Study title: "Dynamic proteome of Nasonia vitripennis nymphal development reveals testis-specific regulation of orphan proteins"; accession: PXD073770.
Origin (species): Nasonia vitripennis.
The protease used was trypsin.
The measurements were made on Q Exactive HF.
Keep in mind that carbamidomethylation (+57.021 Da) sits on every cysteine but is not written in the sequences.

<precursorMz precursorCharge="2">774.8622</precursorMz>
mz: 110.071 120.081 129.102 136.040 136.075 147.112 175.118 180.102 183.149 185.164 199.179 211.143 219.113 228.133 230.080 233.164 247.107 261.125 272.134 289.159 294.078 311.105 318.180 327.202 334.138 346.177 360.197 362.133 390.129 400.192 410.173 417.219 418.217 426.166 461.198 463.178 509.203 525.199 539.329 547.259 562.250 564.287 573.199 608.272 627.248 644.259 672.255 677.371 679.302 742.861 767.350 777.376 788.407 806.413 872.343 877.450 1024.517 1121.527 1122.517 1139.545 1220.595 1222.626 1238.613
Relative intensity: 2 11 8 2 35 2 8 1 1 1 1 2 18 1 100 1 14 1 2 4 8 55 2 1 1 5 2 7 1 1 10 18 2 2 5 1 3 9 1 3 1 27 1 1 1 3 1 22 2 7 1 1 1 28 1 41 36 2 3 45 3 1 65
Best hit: YM[Oxidation]VDFAEIFGANR, probability 0.99
Calculated mass: 1547.7079 Da
Mass error: +1.3 ppm
Cleavages seen: 11 of 12
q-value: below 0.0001
Source protein: Membrane metallo-endopeptidase-like 1 (A0A7M7H6E2)
Location: 258-270
Measured neutral mass: 1547.710 Da
Interpreted peaks:
  120.081 immonium F
  136.075 immonium Y
  175.118 y(1)
  219.113 internal FA
  247.107 b(2)-CH4SO
  272.134 y(2)-NH3
  289.159 y(2)
  311.105 b(2)
  318.180 internal IFG
  334.138 internal DFA
  346.177 b(3)-CH4SO
  360.197 y(3)
  400.192 y(4)-NH3
  410.173 b(3)
  417.219 y(4)
  461.198 b(4)-CH4SO
  463.178 internal DFAE
  509.203 internal M[Oxidation]VDF
  525.199 b(4)
  547.259 y(5)-NH3
  564.287 y(5)
  608.272 b(5)-CH4SO
  677.371 y(6)
  679.302 b(6)-CH4SO
  742.861 precursor-CH4SO^2
  788.407 y(7)-H2O
  806.413 y(7)
  872.343 b(7)
  877.450 y(8)
  1024.517 y(9)
  1121.527 y(10)-H2O
  1122.517 y(10)-NH3
  1139.545 y(10)
  1220.595 y(11)-H2O
  1238.613 y(11)